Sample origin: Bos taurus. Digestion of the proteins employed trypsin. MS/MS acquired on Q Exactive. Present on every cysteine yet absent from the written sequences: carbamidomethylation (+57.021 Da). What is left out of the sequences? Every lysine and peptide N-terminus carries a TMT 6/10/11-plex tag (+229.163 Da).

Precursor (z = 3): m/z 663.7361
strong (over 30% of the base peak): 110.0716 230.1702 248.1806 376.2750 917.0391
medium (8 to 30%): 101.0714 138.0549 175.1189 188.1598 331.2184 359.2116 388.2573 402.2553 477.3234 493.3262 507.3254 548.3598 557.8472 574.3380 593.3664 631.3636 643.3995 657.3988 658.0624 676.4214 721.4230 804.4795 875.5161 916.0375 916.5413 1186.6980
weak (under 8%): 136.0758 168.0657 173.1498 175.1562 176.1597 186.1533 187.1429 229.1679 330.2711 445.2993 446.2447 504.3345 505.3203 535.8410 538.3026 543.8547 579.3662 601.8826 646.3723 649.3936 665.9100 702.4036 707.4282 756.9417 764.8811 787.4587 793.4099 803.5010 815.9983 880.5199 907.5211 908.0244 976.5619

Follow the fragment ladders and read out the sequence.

The precursor has m/z 663.7361 and charge 3+, which gives a neutral mass of 1988.186 Da.

y ladder, starting at 19.018 for water plus a proton, read from the C-terminus:
y1 376.2750: +357.2572 = K(+229.16)
y2 477.3234: +101.0484 = T
y3 548.3598: +71.0364 = A
y4 676.4214: +128.0616 = Q
y5 804.4795: +128.0581 = Q
y6 875.5161: +71.0366 = A
y7 976.5619: +101.0458 = T
y9 1186.6980: +210.1361 = a gap that may be L/I + P (this step gives no order)
How far from the last y ion to MH+? 802.50 = unidentified residues

Reading from the N-terminal end, the b series starts at a proton (1.007):
b1 359.2116: +358.2043 = E with the terminal +229.16
b2 446.2447: +87.0331 = S
b3 803.5010: +357.2563 = K(+229.16)

Sequence with mass gaps: ESK<210.1361>TAQQATK.

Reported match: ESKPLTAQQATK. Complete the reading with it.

Gap 210.1361 -> PL (210.137)
Calculated mass 1988.187 Da; observed 1988.186 Da.

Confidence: confident
Fragment assignments:
y1 376.2750
y2 477.3234
y3 548.3598
y4 676.4214
y5 804.4795
y6 875.5161
y7 976.5619
y9 1186.6980
y11 2+ 815.9983
b1 359.2116
b2 446.2447
b3 803.5010
b3 2+ 402.2553
b5 2+ 507.3254
b6 2+ 557.8472
b7 2+ 593.3664
b8 2+ 657.3988
b9 2+ 721.4230
b10 2+ 756.9417
y5-NH3 787.4587
a1 331.2184
precursor-NH3 3+ 658.0624
Q immonium 101.0714
whole tag 230.1702